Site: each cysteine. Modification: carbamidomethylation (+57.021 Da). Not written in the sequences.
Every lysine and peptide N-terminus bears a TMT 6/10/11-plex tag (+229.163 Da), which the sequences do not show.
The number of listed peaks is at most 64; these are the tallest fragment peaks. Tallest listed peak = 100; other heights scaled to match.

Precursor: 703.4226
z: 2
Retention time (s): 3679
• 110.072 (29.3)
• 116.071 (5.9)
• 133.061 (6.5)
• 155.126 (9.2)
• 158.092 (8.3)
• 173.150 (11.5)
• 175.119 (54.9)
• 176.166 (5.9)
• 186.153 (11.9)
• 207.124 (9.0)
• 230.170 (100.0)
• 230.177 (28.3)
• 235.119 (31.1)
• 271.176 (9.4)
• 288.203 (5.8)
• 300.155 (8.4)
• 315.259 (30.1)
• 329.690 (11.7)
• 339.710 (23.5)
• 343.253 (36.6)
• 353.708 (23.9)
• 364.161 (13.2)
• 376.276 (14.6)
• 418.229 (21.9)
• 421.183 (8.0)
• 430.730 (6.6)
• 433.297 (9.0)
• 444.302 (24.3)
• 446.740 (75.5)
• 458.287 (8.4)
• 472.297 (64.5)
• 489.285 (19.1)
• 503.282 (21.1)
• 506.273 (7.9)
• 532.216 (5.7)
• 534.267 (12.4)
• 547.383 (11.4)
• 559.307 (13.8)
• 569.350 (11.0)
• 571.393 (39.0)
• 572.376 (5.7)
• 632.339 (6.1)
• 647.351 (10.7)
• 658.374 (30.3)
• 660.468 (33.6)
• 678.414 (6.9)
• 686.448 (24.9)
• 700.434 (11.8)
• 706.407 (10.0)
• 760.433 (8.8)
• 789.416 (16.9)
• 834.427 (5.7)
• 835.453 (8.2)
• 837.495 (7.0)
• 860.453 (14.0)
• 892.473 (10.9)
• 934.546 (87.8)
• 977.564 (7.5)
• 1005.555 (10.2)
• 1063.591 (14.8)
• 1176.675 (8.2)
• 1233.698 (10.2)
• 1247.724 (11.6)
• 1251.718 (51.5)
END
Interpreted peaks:
  175.119 y1+
  288.203 y2+
  571.393 y5+
  700.434 y6+
  837.495 y7+
  934.546 y8+
  1063.591 y9+
  343.253 b1+
  472.297 b2+
  569.350 b3+
  706.407 b4+
  835.453 b5+
  418.229 b5++
  892.473 b6+
  446.740 b6++
  1005.555 b7+
  503.282 b7++
  158.092 y1-NH3+
  271.176 y2-NH3+
  315.259 a1+
  444.302 a2+
  678.414 a4+
  977.564 a7+
  207.124 int. PH-CO
  235.119 int. PH
  300.155 int. EGL
  364.161 int. EPH
  421.183 int. PHEG
  534.267 int. PHEGL
  647.351 int. PHEGLL
  110.072 Imm-H
  230.170 tag ion
Best match: LEPHEGLLLR (prob. 99%)
PTMs: only the fixed ones
Chemical formula: C61[13C]4H109N16[15N]O17
Calculated monoisotopic mass: 1404.8292 Da
Error: +1.0 ppm
Intensity explained: 63%
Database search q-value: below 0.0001
Protein match: Amino acid transporter heavy chain SLC3A2 (SLC3A2, P08195)
Protein's organism: Homo sapiens
Precursor neutral mass: 1404.831 Da
Residues the ladder does not order: none

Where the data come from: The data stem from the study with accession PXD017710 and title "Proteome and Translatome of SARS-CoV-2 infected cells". The sample under study is from Homo sapiens. The sample: run type: fraction series; material: cells; fraction: 4. The digest was prepared with trypsin. The instrument was Q Exactive HF, and the fragmentation method was HCD.